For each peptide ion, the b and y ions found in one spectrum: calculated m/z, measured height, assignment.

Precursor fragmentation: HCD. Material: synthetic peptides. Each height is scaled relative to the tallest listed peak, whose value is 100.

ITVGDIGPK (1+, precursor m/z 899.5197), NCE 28
147.113  4 <y1>
215.139  6 <b2>
244.166  21 <y2>
301.187  100 <y3>
414.271  90 <y4>
486.256  26 <b5>
529.298  12 <y5>
586.320  26 <y6>
599.340  6 <b6>
656.361  9 <b7>
685.388  21 <y7>
786.436  12 <y8>

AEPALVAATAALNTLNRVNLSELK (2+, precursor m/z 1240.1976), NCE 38
147.113  26 <y1>
201.087  23 <b2>
260.197  30 <y2>
298.140  45 <b3>
369.177  86 <b4>
476.271  24 <y4>
482.261  100 <b5>
581.329  49 <b6>
652.366  32 <b7>
1400.786  60 <y12>
1513.870  36 <y13>
1584.907  58 <y14>
1655.944  40 <y15>
1756.992  40 <y16>
1828.029  53 <y17>
1899.066  55 <y18>
1998.134  40 <y19>

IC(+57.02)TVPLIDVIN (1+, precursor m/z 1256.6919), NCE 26
246.145  1 <y2>
274.122  6 <b2>
375.170  13 <b3>
460.240  2 <y4>
474.238  15 <b4>
571.291  6 <b5>
573.324  4 <y5>
684.375  12 <b6>
783.461  100 <y7>
797.459  13 <b7>
882.529  4 <y8>
912.486  14 <b8>
983.577  6 <y9>
1011.554  17 <b9>
1124.638  6 <b10>

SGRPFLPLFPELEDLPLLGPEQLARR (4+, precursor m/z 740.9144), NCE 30
175.119  3 <y1>
301.162  2 <b3>
329.687  2 <b6++>
378.214  27 <b7++>
434.756  9 <b8++>
435.251  5 <y7++>
463.762  2 <y8++>
508.290  11 <b9++>
520.304  2 <y9++>
545.283  3 <b5>
556.816  2 <b10++>
576.846  1 <y10++>
621.338  1 <b11++>
625.372  33 <y11++>
649.362  83 <y17+++>
658.367  33 <b6>
677.880  1 <b12++>
681.914  42 <y12++>
698.385  11 <y18+++>
739.428  24 <y13++>
755.420  1 <b7>
768.430  1 <y20+++>
803.949  36 <y14++>
860.491  49 <y15++>
868.504  64 <b8>
869.495  39 <y7>
925.013  22 <y16++>
926.517  7 <y8>
973.539  100 <y17++>
1015.572  71 <b9>
1047.073  7 <y18++>
1103.615  1 <y19++>
1241.668  2 <b11>
1249.738  1 <y11>

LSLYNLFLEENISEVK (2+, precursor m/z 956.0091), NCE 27
147.113  10 <y1>
201.123  11 <b2>
246.181  13 <y2>
314.207  12 <b3>
375.224  5 <y3>
462.256  20 <y4>
477.271  6 <b4>
575.340  5 <y5>
591.314  15 <b5>
689.383  14 <y6>
704.398  16 <b6>
818.425  24 <y7>
851.466  7 <b7>
947.468  67 <y8>
1060.552  58 <y9>
1207.620  100 <y10>
1320.705  28 <y11>
1434.747  43 <y12>
1597.811  11 <y13>

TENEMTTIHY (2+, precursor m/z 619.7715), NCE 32
182.081  3 <y1>
231.098  55 <b2>
319.140  100 <y2>
345.140  11 <b3>
432.224  14 <y3>
474.183  9 <b4>
504.726  1 <y8++>
529.235  2 <b9++>
533.272  16 <y4>
605.224  1 <b5>
634.320  34 <y5>
765.360  29 <y6>
894.403  13 <y7>
1008.445  33 <y8>
1137.488  2 <y9>

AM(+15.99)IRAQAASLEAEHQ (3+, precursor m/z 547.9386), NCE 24
147.076  8 <y1>
219.080  11 <b2>
244.636  1 <b4++>
284.135  21 <y2>
307.132  3 <y5++>
332.164  2 <b3>
344.184  34 <b6++>
363.674  21 <y6++>
379.703  82 <b7++>
407.190  16 <y7++>
413.178  13 <y3>
415.221  47 <b8++>
442.709  7 <y8++>
458.737  42 <b9++>
478.228  2 <y9++>
484.215  57 <y4>
488.265  3 <b4>
515.279  6 <b10++>
559.302  4 <b5>
579.800  12 <b11++>
613.258  100 <y5>
615.319  1 <b12++>
655.826  8 <y12++>
679.840  1 <b13++>
687.361  18 <b6>
712.368  40 <y13++>
726.342  37 <y6>
748.370  3 <b14++>
758.398  34 <b7>
785.886  3 <y14++>
813.374  79 <y7>
829.435  31 <b8>
884.411  15 <y8>
916.467  31 <b9>
955.448  6 <y9>
1029.551  6 <b10>

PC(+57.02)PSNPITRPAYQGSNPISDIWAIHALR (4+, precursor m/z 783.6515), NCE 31
175.119  10 <y1>
248.653  6 <y4++>
258.091  100 <b2>
288.203  4 <y2>
305.195  4 <y5++>
340.714  5 <y6++>
359.240  14 <y3>
433.753  18 <y7++>
442.175  2 <b4>
490.295  9 <y8++>
496.299  31 <y4>
512.256  3 <b9++>
547.809  3 <y9++>
556.218  10 <b5>
591.325  7 <y10++>
593.316  4 <y16+++>
596.301  2 <b11++>
609.383  26 <y5>
677.832  7 <b12++>
680.420  42 <y6>
696.393  24 <y12++>
741.862  9 <b13++>
753.415  3 <y13++>
770.372  5 <b14++>
813.888  10 <b15++>
825.442  4 <y15++>
859.463  9 <y23+++>
866.500  63 <y7>
870.910  61 <b16++>
897.477  5 <y24+++>
919.436  3 <b17++>
926.488  2 <y25+++>
958.839  30 <y26+++>
975.978  6 <b18++>
979.584  8 <y8>
1023.504  4 <b9>
1077.008  18 <b20++>
1094.611  12 <y9>
1181.643  49 <y10>
1183.622  12 <y21++>
1288.690  7 <y23++>
1294.727  4 <y11>
1391.779  11 <y12>

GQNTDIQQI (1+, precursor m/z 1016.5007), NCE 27
186.087  31 <b2>
260.160  50 <y2>
388.219  73 <y3>
401.178  31 <b4>
501.303  26 <y4>
516.205  71 <b5>
629.289  100 <b6>
757.348  81 <b7>
831.421  16 <y7>
885.406  73 <b8>